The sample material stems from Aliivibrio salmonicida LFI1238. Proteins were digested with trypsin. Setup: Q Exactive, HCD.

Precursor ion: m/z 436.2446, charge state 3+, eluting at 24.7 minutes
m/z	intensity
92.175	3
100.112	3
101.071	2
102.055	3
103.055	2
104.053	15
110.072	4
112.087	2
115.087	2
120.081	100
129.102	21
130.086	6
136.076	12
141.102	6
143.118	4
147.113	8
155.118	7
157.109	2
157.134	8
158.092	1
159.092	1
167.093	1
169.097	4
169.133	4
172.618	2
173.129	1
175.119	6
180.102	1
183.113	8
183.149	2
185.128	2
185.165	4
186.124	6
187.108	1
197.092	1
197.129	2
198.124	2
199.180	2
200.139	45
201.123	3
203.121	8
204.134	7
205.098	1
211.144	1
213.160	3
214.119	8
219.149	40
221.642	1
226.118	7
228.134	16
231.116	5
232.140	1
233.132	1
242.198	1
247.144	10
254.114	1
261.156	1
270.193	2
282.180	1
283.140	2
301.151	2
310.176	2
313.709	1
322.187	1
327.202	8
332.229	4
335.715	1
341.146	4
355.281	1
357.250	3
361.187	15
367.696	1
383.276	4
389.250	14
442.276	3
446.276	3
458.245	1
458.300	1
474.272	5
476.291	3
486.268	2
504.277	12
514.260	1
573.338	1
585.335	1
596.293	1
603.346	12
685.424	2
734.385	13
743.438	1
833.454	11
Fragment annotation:
y1 +K: 147.11
y2 +K[Carbamidomethyl]: 332.23
y3 +G: 389.25
y4 +D: 504.28
y5 +V: 603.35
y6 +M: 734.39
y6^2: 367.70
y7 +V: 833.45
b2 +FV: 247.14
b3 +N: 361.19
b4 +I: 474.27
b5 +V: 573.34
y1-H2O: 129.10
y1-NH3: 130.09
y4-H2O: 486.27
y5-H2O: 585.34
a2: 219.15
a4: 446.28
int. IV-CO: 185.17
int. VN-CO: 186.12
int. NI-CO: 200.14
int. VM-CO: 203.12
int. IV: 213.16
int. VN: 214.12
int. NI: 228.13
int. VM: 231.12
int. VNI: 327.20
int. NIVM: 458.25
immonium M: 104.05
immonium F: 120.08
Call: FVNIVMVDGK[Carbamidomethyl]K
Assignment confidence: fair, 70%